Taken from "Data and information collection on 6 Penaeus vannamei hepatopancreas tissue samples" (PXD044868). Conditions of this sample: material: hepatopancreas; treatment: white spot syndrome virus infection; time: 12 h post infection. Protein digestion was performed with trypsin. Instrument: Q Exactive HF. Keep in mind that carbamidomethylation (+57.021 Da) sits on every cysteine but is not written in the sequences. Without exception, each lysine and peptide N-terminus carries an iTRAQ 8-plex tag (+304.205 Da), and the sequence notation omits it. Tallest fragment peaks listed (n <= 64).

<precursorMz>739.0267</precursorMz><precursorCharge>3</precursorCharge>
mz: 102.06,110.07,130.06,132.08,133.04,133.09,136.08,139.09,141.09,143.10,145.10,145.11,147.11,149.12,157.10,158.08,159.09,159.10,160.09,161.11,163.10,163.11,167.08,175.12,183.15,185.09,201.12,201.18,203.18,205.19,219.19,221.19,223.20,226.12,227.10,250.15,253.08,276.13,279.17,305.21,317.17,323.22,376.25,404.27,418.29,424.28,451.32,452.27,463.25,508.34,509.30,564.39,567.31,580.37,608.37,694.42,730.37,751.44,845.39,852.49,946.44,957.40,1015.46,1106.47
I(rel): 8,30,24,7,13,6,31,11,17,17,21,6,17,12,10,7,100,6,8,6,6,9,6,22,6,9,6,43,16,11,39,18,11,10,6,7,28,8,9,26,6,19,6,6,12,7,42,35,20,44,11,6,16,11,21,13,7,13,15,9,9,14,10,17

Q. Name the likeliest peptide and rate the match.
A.
#1 FDYDTCWATGWGK, very strong, 99%

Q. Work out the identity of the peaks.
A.
| m/z | ion |
|---|---|
| 133.04 | imm(C(cam)) |
| 136.08 | imm(Y) |
| 159.09 | imm(W) |
| 424.28 | a1 |
| 451.32 | y1 |
| 508.34 | y2 |
| 567.31 | b2 |
| 694.42 | y3 |
| 730.37 | b3 |
| 751.44 | y4 |
| 845.39 | b4 |
| 852.49 | y5 |
| 946.44 | b5 |
| 1106.47 | b6 |

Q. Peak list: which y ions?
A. y1, y2, y3, y4 and y5.